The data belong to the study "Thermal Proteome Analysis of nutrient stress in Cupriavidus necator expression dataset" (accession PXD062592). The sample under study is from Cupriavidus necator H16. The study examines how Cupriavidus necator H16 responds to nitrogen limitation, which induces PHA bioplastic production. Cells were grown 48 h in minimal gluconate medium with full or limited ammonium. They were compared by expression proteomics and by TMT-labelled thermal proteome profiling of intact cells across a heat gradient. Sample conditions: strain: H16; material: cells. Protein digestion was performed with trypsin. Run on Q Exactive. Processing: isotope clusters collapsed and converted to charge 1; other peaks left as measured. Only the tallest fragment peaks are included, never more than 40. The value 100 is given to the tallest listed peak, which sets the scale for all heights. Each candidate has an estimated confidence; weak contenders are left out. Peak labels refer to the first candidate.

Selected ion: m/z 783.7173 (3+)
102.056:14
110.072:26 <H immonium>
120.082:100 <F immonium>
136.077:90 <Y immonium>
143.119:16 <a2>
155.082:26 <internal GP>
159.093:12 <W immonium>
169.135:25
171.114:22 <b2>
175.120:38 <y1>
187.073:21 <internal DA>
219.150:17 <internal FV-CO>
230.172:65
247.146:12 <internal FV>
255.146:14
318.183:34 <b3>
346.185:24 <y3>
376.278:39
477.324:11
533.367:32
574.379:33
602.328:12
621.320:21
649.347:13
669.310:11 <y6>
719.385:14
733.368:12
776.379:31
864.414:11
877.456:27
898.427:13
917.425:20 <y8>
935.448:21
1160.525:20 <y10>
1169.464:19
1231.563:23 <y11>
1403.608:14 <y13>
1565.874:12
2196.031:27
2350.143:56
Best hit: VAFVYIGPVGDAGWTFAHDNGR
How sure: highly likely, 90%
Chemical formula: C109H153N29O30
Calculated monoisotopic mass: 2348.1338 Da
Bond coverage: 9 of 21
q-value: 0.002
Neutral mass: 2348.130 Da